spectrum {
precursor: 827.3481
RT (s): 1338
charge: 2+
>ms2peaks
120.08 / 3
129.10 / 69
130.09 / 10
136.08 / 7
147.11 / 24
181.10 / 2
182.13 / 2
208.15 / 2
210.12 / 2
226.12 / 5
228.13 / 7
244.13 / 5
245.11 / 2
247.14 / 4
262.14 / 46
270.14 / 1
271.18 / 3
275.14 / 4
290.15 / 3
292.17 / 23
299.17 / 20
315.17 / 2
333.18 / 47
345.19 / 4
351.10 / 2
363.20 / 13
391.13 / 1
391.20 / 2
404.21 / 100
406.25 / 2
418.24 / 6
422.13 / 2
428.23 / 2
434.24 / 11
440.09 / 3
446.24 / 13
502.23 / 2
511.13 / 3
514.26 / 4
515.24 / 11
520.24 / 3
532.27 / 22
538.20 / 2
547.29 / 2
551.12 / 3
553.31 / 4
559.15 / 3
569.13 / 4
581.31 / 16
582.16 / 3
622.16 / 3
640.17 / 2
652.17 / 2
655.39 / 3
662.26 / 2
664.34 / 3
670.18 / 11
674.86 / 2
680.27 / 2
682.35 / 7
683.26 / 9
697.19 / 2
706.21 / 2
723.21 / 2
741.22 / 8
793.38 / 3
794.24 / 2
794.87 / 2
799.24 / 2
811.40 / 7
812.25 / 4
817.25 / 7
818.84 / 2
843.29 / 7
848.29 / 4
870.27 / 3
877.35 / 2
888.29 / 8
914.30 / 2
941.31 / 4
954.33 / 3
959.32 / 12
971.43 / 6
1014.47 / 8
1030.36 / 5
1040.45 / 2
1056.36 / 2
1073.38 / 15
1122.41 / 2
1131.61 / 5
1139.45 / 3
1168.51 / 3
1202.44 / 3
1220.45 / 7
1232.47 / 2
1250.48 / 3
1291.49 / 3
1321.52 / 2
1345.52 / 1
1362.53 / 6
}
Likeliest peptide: YKAAFTEC[Carbamidomethyl]C[Trioxidation]QAADK
Conf.: very likely, 90%
Molecular formula: C68H104N18O26S2
Error: +0.4 ppm
Matched intensity: 74%
Bond coverage: 12 of 13
Species: Homo sapiens
Marked peaks: y4 404.21, y1-H2O 129.10, y3 333.18, y2 262.14, y1 147.11, b2 292.17, y5 532.27, b5 581.31, y9 1073.38, b3 363.20, b4 434.24, y5-NH3 515.24, y1-NH3 130.09, y6 683.26, y10 1220.45, immonium Y 136.08, y7 843.29, b7 811.40, b6 682.35, int(KAAF) 418.24, b8 971.43, y12 1362.53, y2-H2O 244.13, b3-H2O 345.19, b2-NH3 275.14, a5 553.31, int(EC[Carbamidomethyl]C[Trioxidation]Q) 569.13, y5-H2O 514.26, int(C[Carbamidomethyl]C[Trioxidation]QA) 511.13, int(KAA) 271.18, y8-H2O 954.33, b7-H2O 793.38, int(AAF) 290.15, int(C[Carbamidomethyl]C[Trioxidation]Q) 440.09, immonium F 120.08, b6-H2O 664.34, b10 1250.48, y10-H2O 1202.44, y11 1291.49, y2-NH3 245.11, int(AAFT) 391.20, y9-NH3 1056.36, a4 406.25, p-NH3++ 818.84, int(C[Trioxidation]QAA) 422.13, int(FTEC[Carbamidomethyl]) 538.20, b11 1321.52, y3-H2O 315.17, int(C[Trioxidation]QA) 351.10, b10-H2O 1232.47, int(TEC[Carbamidomethyl]) 391.13

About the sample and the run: Source species: Homo sapiens. Cleavage enzyme: trypsin. Spectra were acquired by HCD fragmentation; the instrument was Q Exactive.